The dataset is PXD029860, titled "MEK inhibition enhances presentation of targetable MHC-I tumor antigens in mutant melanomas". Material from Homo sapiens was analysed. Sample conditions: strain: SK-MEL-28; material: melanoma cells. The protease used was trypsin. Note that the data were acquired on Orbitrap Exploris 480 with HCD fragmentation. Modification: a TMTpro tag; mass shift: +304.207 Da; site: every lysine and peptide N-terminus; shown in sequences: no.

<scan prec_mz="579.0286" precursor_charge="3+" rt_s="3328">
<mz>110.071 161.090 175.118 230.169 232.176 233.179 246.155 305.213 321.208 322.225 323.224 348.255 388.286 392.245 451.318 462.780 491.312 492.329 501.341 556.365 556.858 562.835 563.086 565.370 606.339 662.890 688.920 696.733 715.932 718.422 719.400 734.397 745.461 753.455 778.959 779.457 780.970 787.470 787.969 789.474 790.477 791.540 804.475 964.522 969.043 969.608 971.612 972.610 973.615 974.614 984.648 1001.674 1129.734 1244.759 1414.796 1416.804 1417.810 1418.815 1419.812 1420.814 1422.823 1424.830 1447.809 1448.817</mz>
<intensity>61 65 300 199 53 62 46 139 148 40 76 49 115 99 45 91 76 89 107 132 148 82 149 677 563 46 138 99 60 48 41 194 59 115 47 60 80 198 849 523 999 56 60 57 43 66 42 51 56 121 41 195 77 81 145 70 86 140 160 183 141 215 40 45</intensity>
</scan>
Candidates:
* SVDQPLKIAR - 99%
Elemental formula: C65[13C]14H137N17[15N]4O21
Backbone bonds with an ion: 8 of 9
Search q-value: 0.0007
Protein's organism: Homo sapiens
Observed mass: 1734.064 Da
Order taken from the database: P5-L6
Fragment assignments:
y1: 175.12
y2: 246.16
cleaved tag: 305.21
b1: 392.25
b2: 491.31
y6(2+): 501.34
y7-NH3(2+): 556.86
y7(2+): 565.37
b3: 606.34
b7(2+): 688.92
b4: 734.40
b8(2+): 745.46
y4: 791.54
y6-NH3: 984.65
y6: 1001.67
y7: 1129.73
y8: 1244.76